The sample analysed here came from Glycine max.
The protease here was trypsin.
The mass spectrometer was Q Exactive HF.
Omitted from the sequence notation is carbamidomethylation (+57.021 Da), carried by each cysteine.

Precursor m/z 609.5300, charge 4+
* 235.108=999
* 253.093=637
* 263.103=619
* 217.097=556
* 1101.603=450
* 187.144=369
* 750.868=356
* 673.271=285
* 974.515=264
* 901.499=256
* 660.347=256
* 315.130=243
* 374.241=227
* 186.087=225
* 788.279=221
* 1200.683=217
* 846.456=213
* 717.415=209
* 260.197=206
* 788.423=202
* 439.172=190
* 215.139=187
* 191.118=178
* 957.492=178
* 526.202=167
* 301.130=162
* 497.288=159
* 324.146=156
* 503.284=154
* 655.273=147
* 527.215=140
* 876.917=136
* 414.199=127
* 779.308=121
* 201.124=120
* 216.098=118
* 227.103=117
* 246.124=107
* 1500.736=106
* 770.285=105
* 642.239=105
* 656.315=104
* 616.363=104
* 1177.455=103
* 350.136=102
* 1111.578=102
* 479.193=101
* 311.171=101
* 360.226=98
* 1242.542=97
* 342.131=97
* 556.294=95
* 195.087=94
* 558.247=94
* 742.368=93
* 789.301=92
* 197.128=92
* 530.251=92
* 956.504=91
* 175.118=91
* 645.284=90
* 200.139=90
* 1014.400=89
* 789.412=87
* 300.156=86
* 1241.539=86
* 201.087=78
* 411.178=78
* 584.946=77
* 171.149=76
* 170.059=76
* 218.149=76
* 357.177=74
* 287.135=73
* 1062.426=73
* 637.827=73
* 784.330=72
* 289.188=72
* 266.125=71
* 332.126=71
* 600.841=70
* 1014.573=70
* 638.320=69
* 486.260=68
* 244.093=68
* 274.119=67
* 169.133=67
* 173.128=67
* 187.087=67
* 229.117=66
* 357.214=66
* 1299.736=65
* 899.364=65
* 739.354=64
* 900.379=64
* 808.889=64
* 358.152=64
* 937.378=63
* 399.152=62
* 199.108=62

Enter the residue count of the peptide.
The peptide is 19 residues long.

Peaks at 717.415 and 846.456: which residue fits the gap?
The gap equals 129.041 and corresponds to glutamate (E), which has a residue mass of 129.043.

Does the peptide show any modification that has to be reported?
No.

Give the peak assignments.
* 260.20 = y2 +LK
* 374.24 = y3 +N
* 503.28 = y4 +E
* 616.36 = y5 +L
* 717.42 = y6 +T
* 846.46 = y7 +E
* 974.52 = y8 +Q
* 1111.58 = y9 +H
* 556.29 = y9 2+
* 637.83 = y10 2+ +Y
* 1500.74 = y12 +PE
* 750.87 = y12 2+
* 876.92 = y14 2+ +HD
* 584.95 = y14 3+
* 263.10 = b2 +FD
* 357.21 = y3-NH3
* 486.26 = y4-NH3
* 956.50 = y8-H2O
* 957.49 = y8-NH3
* 742.37 = y12-NH3 2+
* 479.19 = b4-H2O
* 1014.40 = b8-H2O
* 235.11 = a2
* 332.13 = internal DFS-H2O
* 342.13 = internal DPE
* 350.14 = internal DFS
* 357.18 = internal LEN
* 411.18 = internal SWH
* 439.17 = internal WHD
* 526.20 = internal SWHD
* 558.25 = internal FSWH
* 784.33 = internal PEYHQE

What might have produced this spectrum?
#1 FDFSWHDPEYHQETLENLK	98%
Another precursor seems to contribute: LTNAEVVSLLQYHAAAK [z=3] - b2 215.14, y2 218.15, y3 289.19, y4 360.23, y6 660.35, y9 1014.57, y10 1101.60, y11 1200.68, y12 1299.74